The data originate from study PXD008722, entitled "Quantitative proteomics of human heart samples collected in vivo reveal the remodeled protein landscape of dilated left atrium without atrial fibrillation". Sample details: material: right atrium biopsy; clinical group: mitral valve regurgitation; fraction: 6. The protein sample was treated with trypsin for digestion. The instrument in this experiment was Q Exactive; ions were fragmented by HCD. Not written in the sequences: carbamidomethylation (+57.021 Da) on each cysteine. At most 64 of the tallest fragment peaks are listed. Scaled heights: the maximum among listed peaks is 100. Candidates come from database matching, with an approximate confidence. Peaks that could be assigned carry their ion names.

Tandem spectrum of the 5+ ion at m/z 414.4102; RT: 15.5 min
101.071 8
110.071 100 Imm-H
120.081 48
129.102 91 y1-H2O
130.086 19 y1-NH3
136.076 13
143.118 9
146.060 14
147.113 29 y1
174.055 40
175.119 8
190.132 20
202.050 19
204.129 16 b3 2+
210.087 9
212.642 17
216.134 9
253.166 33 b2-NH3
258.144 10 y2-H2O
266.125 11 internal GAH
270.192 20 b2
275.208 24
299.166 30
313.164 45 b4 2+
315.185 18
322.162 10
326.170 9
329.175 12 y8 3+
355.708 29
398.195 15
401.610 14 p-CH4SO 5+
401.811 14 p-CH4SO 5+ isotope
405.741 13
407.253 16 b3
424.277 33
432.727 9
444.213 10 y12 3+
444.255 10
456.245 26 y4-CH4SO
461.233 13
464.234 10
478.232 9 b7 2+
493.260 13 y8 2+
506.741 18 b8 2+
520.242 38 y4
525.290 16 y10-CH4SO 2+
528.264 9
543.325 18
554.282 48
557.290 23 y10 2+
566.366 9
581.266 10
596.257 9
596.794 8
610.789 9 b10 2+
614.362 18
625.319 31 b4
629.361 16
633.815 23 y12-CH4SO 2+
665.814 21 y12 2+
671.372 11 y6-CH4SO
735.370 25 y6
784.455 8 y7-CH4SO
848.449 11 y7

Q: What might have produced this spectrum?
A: IRHW(+31.99)IGCGAHLSKPM(+15.99)EK, probable, 85%

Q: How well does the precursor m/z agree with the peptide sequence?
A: Since the calculated m/z is 414.4101, the error works out to +0.2 ppm.